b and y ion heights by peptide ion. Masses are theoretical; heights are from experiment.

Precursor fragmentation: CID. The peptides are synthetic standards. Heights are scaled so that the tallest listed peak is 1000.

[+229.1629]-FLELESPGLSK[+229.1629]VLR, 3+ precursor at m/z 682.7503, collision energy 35
288.203/12 (y2)
377.239/157 (b1)
387.271/24 (y3)
416.284/24 (y5^2)
472.826/24 (y6^2)
490.323/120 (b2)
501.337/36 (y7^2)
549.863/446 (y8^2)
593.379/1000 (y9^2)
619.365/434 (b3)
657.901/72 (y10^2)
714.443/301 (y11^2)
732.449/205 (b4)
744.529/24 (y4)
778.964/217 (y12^2)
830.490/145 (b11^2)
831.561/84 (y5)
835.506/205 (y13^2)
861.492/590 (b5)
880.024/157 (b12^2)
936.566/337 (b13^2)
948.524/229 (b6)
1001.667/48 (y7)
1098.720/120 (y8)
1102.598/48 (b8)
1185.752/72 (y9)
1314.794/36 (y10)
1427.878/12 (y11)

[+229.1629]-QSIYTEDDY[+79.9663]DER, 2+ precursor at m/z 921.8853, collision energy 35
304.162/760 (y2)
358.229/220 (b1)
419.188/20 (y3)
445.261/290 (b2)
446.640/40 (y6^2)
558.345/450 (b3)
561.685/20 (y8^2)
643.216/160 (y9^2)
662.218/660 (y4)
721.408/510 (b4)
743.274/30 (y11^2)
777.245/1000 (y5)
822.456/300 (b5)
892.272/490 (y6)
951.498/310 (b6)
1021.315/70 (y7)
1066.525/880 (b7)
1122.362/290 (y8)
1181.552/750 (b8)
1285.426/510 (y9)
1398.510/130 (y10)
1424.582/80 (b9)
1485.542/340 (y11)
1539.609/980 (b10)
1668.652/140 (b11)

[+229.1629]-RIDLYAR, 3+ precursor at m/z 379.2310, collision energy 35
175.119/40 (y1)
193.639/40 (b1^2)
246.156/70 (y2)
307.695/1000 (b3^2)
364.237/50 (b4^2)
409.219/120 (y3)
445.768/70 (b5^2)
481.287/140 (b6^2)
522.303/360 (y4)
637.330/10 (y5)

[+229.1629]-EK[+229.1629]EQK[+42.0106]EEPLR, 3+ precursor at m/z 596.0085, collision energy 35
175.119/50 (y1)
359.213/90 (b1)
385.256/290 (y3)
423.260/190 (b3^2)
487.290/110 (b4^2)
514.298/120 (y4)
535.777/20 (y8^2)
572.342/140 (b5^2)
636.864/490 (b6^2)
643.341/50 (y5)
701.385/1000 (b7^2)
714.406/140 (y9^2)
716.471/30 (b2)
749.911/230 (b8^2)
806.453/240 (b9^2)
813.446/50 (y6)
845.513/30 (b3)
941.505/50 (y7)
973.572/10 (b4)
1070.548/20 (y8)